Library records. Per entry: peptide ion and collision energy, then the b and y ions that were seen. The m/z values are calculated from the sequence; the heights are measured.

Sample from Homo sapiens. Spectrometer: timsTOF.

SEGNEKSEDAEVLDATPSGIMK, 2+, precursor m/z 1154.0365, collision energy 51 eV
• 632.344:40 y6
• 732.316:100 b7
• 733.391:28 y7
• 804.428:41 y8
• 919.455:36 y9
• 976.385:36 b9
• 1032.539:27 y10
• 1662.789:55 y16

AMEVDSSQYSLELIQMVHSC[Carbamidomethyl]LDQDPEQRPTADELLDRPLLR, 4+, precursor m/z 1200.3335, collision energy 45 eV
• 327.724:100 y5++
• 498.340:49 y4
• 654.441:55 y5
• 961.526:65 y16++
• 995.636:20 y8

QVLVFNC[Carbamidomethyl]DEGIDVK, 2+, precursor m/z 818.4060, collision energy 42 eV
• 341.218:52 b3
• 474.292:100 y4
• 531.314:30 y5
• 587.355:11 b5
• 775.383:79 y7
• 1049.457:70 y9
• 1196.525:56 y10
• 1390.631:49 b12

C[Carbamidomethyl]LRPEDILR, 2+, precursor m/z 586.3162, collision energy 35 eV
• 175.119:68 y1
• 274.122:11 b2
• 401.287:45 y3
• 430.223:25 b3
• 516.314:29 y4
• 527.276:24 b4
• 645.357:13 y5
• 656.318:37 b5
• 742.409:100 y6
• 771.345:10 b6
• 884.429:29 b7
• 997.514:32 b8

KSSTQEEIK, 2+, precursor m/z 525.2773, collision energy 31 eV
• 260.197:22 y2
• 389.239:34 y3
• 518.282:18 y4
• 532.273:7 b5
• 646.341:11 y5
• 661.315:23 b6
• 747.388:4 y6
• 790.358:51 b7
• 834.420:58 y7
• 903.442:7 b8
• 921.452:100 y8

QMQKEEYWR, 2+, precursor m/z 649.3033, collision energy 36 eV
• 388.165:54 b3
• 653.304:58 y4
• 782.347:82 y5
• 910.442:100 y6
• 937.408:38 b7
• 1038.500:34 y7

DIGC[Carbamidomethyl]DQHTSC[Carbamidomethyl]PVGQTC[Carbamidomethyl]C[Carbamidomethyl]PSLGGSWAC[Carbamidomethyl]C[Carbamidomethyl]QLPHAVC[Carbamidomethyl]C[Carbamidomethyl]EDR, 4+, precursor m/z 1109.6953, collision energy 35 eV
• 628.779:62 y10++
• 636.243:14 b11++
• 778.317:67 b14++
• 826.315:30 b7
• 981.397:62 y15++
• 988.871:78 b17++
• 1014.395:62 b9
• 1053.424:64 y17++
• 1081.935:64 y18++
• 1137.456:41 b20++
• 1138.477:40 y19++
• 1181.993:100 y20++
• 1230.519:32 y21++
• 1370.546:61 b12
• 1390.550:41 y23++
• 1441.074:38 y24++

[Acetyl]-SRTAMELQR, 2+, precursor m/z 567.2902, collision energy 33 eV
• 286.151:100 b2
• 303.178:70 y2
• 416.262:95 y3
• 458.236:71 b4
• 676.345:30 y5
• 747.382:67 y6
• 831.403:83 b7
• 848.429:82 y7

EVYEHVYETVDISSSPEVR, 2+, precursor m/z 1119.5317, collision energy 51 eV
• 500.283:90 y4
• 587.315:12 y5
• 658.283:90 b5
• 757.352:72 b6
• 761.379:85 y7
• 874.463:82 y8
• 920.415:100 b7
• 989.490:51 y9
• 1088.558:25 y10
• 1477.685:28 b12
• 1481.712:12 y13

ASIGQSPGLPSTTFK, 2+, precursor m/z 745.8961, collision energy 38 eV
• 395.229:36 y3
• 457.241:60 b5
• 544.273:96 b6
• 583.309:46 y5
• 680.361:100 y6
• 698.347:50 b8
• 793.445:37 y7
• 811.431:59 b9
• 850.467:45 y8
• 947.520:86 y9
• 1034.552:65 y10
• 1219.632:78 y12

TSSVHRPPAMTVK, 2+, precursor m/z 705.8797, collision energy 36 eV
• 347.229:38 y3
• 512.246:67 b5
• 646.359:45 y6
• 668.347:100 b6
• 743.412:43 y7
• 899.513:40 y8
• 933.490:59 b9
• 1036.572:40 y9
• 1064.531:16 b10
• 1165.578:31 b11
• 1222.672:49 y11
• 1264.647:39 b12

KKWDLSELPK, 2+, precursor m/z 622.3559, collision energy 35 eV
• 244.166:48 y2
• 357.250:27 y3
• 486.292:54 y4
• 558.303:28 b4
• 573.324:60 y5
• 671.388:38 b5
• 686.408:100 y6
• 758.420:18 b6
• 801.435:59 y7
• 887.462:66 b7
• 987.515:43 y8
• 1000.546:44 b8
• 1097.599:48 b9
• 1115.609:50 y9

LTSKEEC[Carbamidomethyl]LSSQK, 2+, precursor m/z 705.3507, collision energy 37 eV
• 430.266:100 b4
• 559.309:51 b5
• 562.320:53 y5
• 688.351:67 b6
• 722.350:76 y6
• 848.382:39 b7
• 851.393:62 y7
• 980.435:27 y8
• 1195.562:29 y10